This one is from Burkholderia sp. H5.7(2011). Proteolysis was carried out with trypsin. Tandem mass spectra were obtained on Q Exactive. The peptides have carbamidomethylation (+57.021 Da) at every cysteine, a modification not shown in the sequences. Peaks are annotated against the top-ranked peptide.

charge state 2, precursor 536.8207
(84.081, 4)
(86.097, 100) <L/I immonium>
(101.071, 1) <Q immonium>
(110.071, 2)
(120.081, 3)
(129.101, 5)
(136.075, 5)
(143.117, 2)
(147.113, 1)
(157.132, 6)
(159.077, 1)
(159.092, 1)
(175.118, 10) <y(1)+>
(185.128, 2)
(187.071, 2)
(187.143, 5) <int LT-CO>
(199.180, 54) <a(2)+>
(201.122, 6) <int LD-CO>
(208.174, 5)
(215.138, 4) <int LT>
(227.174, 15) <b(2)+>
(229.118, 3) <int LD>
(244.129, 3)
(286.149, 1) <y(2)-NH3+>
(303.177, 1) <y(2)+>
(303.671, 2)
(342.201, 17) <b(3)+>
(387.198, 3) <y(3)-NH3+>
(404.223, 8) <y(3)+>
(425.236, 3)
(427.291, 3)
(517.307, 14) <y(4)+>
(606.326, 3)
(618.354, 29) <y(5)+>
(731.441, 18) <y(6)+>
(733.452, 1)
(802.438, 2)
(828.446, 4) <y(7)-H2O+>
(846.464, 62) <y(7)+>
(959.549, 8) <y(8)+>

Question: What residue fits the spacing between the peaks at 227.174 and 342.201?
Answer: Delta = 115.027; match: aspartate (D) (residue mass 115.027).

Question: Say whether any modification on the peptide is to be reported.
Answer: None.

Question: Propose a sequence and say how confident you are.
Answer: {"LLDLTLTQR": "99%"}

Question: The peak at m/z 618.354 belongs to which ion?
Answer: The m/z 618.354 peak is y(5)+, meaning the last 5 residues (TLTQR), charge 1+.

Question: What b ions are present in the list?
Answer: b2 and b3.

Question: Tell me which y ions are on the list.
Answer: y1, y2, y3, y4, y5, y6, y7 and y8.

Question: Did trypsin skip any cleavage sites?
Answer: No, none.